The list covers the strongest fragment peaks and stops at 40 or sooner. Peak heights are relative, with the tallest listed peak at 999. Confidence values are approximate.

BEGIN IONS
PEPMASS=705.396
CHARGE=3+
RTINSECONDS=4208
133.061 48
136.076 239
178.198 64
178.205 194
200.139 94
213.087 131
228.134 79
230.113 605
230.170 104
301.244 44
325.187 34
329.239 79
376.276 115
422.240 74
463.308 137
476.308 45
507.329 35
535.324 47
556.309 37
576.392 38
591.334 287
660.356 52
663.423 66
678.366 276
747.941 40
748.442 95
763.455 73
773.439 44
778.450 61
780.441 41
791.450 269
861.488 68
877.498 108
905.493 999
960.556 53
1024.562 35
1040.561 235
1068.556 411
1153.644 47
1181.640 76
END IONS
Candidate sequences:
  NLSQLPPVQIVM[+15.9949]DSLSK[+229.1629]: 90%
Modified residues: oxidation on M12 and a TMT 6/10/11-plex tag on K17 | Theoretical neutral mass: 2113.1656 Da | Matched intensity: 16% | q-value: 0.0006 | From protein: Hydroxyacid-oxoacid transhydrogenase, mitochondrial (Adhfe1, Q8R0N6) | Organism: Mus musculus
Labelled peaks: y2 = 463.308 | y1 = 376.276 | cleaved tag = 230.170 | a2 = 200.139 | b2 = 228.134 | y6-CH4SO = 861.488 | y4 = 663.423 | y5 = 778.450 | y7-CH4SO = 960.556 | y3 = 576.392 | b5 = 556.309 | y7 = 1024.562

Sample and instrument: The sample comes from Mus musculus. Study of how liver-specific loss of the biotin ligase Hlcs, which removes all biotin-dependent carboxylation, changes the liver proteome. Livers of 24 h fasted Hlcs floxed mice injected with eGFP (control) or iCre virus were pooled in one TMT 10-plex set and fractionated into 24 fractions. The sample: run type: fraction series; material: liver; genotype: Hlcs floxed; time: 24 h fasted; tmt mix: eGFP-injected control and iCre-injected Hlcs liver knockout; fraction: 7. Digestion: trypsin. Instrument used: Orbitrap Fusion Lumos. Fragmentation used: HCD.